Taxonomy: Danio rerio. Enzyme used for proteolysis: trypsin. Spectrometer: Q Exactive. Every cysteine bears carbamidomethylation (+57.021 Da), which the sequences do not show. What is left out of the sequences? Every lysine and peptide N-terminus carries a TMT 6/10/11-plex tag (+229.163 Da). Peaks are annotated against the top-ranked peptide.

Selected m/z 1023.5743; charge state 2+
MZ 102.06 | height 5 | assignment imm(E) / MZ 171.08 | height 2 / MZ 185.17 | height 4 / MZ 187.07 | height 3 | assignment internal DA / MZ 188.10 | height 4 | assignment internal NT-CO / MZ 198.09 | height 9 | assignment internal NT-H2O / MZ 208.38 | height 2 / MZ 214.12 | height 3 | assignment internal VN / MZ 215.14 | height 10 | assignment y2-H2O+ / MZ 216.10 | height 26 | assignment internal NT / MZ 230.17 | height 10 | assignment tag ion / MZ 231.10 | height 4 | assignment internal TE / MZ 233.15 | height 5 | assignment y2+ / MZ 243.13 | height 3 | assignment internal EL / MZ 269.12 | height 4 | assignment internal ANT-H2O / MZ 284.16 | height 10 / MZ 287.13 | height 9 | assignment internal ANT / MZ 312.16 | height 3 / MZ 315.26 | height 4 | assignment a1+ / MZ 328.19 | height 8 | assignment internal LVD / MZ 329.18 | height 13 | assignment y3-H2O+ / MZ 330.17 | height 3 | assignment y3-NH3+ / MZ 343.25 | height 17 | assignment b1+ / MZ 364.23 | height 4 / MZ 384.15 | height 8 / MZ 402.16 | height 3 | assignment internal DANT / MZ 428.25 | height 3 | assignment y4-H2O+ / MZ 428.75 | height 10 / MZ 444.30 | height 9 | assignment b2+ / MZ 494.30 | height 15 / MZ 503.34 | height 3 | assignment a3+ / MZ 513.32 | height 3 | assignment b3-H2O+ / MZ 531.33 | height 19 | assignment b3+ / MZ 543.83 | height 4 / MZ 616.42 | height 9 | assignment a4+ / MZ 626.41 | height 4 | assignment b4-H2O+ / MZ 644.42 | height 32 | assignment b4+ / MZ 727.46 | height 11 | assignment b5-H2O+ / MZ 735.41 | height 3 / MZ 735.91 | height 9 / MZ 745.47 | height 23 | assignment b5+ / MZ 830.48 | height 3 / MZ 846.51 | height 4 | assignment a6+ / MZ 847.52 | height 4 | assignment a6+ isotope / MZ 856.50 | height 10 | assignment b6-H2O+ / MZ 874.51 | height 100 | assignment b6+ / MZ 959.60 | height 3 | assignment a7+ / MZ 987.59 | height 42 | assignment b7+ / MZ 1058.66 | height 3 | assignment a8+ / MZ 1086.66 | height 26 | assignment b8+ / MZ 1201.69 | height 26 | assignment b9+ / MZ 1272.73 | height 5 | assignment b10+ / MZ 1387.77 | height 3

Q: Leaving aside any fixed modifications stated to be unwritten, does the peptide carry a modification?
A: Negative.

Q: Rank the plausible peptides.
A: ITSITELVDANTLVNTL [very strong, 99%]

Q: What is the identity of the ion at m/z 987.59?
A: The peak at m/z 987.59 comes from b7+, that is, the first 7 residues (ITSITEL), charge 1+.

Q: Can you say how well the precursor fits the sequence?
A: The theoretical value, m/z 1023.5802, yields a relative error of -5.8 ppm.